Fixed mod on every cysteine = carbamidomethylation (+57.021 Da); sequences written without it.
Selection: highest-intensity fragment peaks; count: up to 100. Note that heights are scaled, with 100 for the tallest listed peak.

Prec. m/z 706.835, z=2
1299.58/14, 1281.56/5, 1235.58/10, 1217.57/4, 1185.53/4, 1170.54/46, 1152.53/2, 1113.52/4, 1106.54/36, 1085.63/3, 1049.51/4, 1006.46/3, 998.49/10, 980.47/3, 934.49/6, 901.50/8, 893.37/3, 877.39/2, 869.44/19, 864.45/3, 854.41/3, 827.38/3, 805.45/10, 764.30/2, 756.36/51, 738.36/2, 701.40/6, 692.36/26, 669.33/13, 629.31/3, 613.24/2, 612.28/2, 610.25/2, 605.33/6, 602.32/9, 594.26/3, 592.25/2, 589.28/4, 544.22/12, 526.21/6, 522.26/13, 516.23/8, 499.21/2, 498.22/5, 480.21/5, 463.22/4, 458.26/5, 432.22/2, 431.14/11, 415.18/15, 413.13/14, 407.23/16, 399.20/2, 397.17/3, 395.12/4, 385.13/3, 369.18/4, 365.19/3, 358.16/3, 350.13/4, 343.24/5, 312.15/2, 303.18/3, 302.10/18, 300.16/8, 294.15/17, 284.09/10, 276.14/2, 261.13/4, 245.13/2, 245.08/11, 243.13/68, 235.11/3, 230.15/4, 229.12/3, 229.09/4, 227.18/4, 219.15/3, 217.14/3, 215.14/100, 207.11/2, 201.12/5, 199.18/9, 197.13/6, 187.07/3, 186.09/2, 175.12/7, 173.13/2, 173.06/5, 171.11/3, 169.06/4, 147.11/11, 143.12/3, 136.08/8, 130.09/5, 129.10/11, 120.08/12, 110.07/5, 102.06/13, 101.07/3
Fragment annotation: 147.11 -> y1 +K, 294.15 -> y2 +M(+15.99), 407.23 -> y3 +L, 522.26 -> y4 +D, 669.33 -> y5 +F, 756.36 -> y6 +S, 869.44 -> y7 +I, 998.49 -> y8 +E, 1113.52 -> y9 +D, 1170.54 -> y10 +G, 1299.58 -> y11 +E, 243.13 -> b2 +IE, 300.16 -> b3 +G, 415.18 -> b4 +D, 544.22 -> b5 +E, 129.10 -> y1-H2O, 130.09 -> y1-NH3, 230.15 -> y2-CH4SO, 276.14 -> y2-H2O, 343.24 -> y3-CH4SO, 458.26 -> y4-CH4SO, 605.33 -> y5-CH4SO, 692.36 -> y6-CH4SO, 738.36 -> y6-H2O, 805.45 -> y7-CH4SO, 934.49 -> y8-CH4SO, 980.47 -> y8-H2O, 1049.51 -> y9-CH4SO, 1106.54 -> y10-CH4SO, 1152.53 -> y10-H2O, 1235.58 -> y11-CH4SO, 1281.56 -> y11-H2O, 397.17 -> b4-H2O, 526.21 -> b5-H2O, 215.14 -> a2, 516.23 -> a5, 169.06 -> internal-EG-H2O, 173.06 -> internal-GD, 173.13 -> internal-IS-CO, 187.07 -> internal-EG, 201.12 -> internal-IS, 207.11 -> internal-SF-CO, 229.12 -> internal-DL, 235.11 -> internal-SF, 245.08 -> internal-DE, 261.13 -> internal-LM(+15.99), 284.09 -> internal-EGD-H2O, 302.10 -> internal-EGD, 350.13 -> internal-SFD, 358.16 -> internal-DEI, 431.14 -> internal-EGDE, 463.22 -> internal-ISFD, 102.06 -> Imm-E, 120.08 -> Imm-F
Suggested sequence: IEGDEISFDLM(+15.99)K (prob. 99%)
PTMs: oxidation on M11; Calculated mass: 1411.6541 Da; Share of listed intensity explained: 79%; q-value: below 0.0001; Precursor neutral mass: 1411.655 Da; Residues whose order the peaks leave open: none

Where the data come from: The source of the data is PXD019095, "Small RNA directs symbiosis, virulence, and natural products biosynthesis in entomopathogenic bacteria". organism=Photorhabdus laumondii. Protein digestion was performed with trypsin. Acquisition was done on Q Exactive.